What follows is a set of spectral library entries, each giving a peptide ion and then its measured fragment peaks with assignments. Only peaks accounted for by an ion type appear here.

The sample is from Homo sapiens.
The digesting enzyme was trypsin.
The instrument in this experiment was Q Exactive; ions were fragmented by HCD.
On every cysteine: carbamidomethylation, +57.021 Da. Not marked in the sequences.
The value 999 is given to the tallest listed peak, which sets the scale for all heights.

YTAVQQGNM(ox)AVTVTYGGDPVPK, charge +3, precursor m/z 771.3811
101.072 73 immonium Q
129.103 140 y1-H2O
136.076 394 immonium Y
147.113 136 y1
173.129 186 int. VT-CO
183.113 136 int. VT-H2O
201.124 302 int. VT
226.155 166 y2-H2O
237.124 314 a2
244.166 999 y2
247.108 139 b2-H2O
265.119 201 b2
318.146 342 b3-H2O
336.156 162 b3
393.141 88 int. YGGD
407.230 156 a4
435.225 132 b4
440.288 554 y4
563.284 98 b5
612.339 79 y6
669.359 404 y7
832.422 254 y8
933.470 290 y9
1009.441 72 b9
1133.589 142 y11
ID confidence: 99%

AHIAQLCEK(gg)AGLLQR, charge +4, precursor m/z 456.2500
102.056 168 immonium E
110.072 654 immonium H
133.043 481 immonium C(cam)
175.119 725 y1
208.635 196 y3(2+)
209.104 977 b2
286.152 217 y2-NH3
303.178 898 y2
314.183 180 int. K(gg)A
322.188 606 b3
393.226 304 b4
416.263 999 y3
521.287 517 b5
586.369 564 y5
634.370 217 b6
657.406 502 y6
ID confidence: 99%